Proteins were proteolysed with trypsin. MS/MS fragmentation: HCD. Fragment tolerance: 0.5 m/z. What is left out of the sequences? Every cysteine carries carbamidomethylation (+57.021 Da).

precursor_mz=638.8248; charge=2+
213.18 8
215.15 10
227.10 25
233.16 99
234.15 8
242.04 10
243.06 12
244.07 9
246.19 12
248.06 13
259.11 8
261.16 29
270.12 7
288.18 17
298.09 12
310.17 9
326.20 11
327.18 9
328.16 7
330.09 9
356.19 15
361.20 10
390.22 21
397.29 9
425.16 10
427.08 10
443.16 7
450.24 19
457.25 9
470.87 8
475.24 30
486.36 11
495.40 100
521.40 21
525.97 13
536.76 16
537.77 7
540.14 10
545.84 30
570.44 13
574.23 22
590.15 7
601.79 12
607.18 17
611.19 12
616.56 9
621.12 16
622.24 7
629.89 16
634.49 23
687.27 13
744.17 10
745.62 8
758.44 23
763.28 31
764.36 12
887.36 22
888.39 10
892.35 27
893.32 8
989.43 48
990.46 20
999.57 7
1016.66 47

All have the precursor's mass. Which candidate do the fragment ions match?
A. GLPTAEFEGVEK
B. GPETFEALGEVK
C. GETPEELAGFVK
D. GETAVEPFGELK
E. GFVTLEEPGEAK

C, which is GETPEELAGFVK.

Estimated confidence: secure, 99%
Interpreted peaks:
246.19: y2
270.12: b3-H2O
288.18: b3
450.24: y4
495.40: y9++
521.40: y5
545.84: y10++
629.89: p-H2O++
634.49: y6
745.62: y7-H2O
763.28: y7
764.36: y7 13C
892.35: y8
893.32: y8 13C
989.43: y9
990.46: y9 13C